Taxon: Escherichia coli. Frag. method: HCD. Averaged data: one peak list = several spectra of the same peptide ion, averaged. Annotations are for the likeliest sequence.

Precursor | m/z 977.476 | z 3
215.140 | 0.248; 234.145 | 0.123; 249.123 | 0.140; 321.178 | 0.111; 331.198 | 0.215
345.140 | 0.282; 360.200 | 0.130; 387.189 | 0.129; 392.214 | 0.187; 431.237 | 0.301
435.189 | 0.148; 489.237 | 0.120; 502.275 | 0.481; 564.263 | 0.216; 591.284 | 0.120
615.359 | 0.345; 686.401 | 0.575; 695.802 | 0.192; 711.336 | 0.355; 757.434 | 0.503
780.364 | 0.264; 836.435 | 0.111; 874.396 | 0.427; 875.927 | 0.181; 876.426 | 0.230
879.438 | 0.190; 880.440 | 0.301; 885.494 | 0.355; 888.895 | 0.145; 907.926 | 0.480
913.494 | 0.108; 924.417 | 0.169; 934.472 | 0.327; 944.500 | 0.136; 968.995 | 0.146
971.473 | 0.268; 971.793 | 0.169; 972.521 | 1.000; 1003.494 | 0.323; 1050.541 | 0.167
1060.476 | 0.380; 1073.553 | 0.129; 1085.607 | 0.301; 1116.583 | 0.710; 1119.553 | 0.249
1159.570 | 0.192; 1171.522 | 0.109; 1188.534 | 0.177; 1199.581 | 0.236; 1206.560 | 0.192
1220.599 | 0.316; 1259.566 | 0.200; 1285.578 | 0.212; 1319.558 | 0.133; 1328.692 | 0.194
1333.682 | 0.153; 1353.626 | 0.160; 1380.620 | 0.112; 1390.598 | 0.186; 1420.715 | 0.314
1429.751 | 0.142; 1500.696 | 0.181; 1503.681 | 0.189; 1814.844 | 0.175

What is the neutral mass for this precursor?
Taking the proton mass 1.00728 off the m/z and then multiplying by 3 gives 2929.406 Da.

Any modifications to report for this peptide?
The answer is yes: oxidation on T14.

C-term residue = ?
The residue is lysine (K).

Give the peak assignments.
234.15 → y2 +SK
321.18 → y3 +S
392.21 → y4 +A
564.26 → y6 +GD
711.34 → y7 +F
874.40 → y8 +Y
1060.48 → y9 +W
1188.53 → y10 +Q
1259.57 → y11 +A
1390.60 → y12 +M
695.80 → y12²⁺
1503.68 → y13 +L
1814.84 → y16 +PPT[+15.9949]
907.93 → y16²⁺
345.14 → b4
1003.49 → b10
1116.58 → b11 +L
836.44 → b16²⁺
971.47 → precursor-H2O³⁺
971.79 → precursor-NH3³⁺
387.19 → TGDI internal

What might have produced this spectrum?
ATGDIATVHHLPPT[+15.9949]LMAQWYFGDASSK
P(correct): 0.99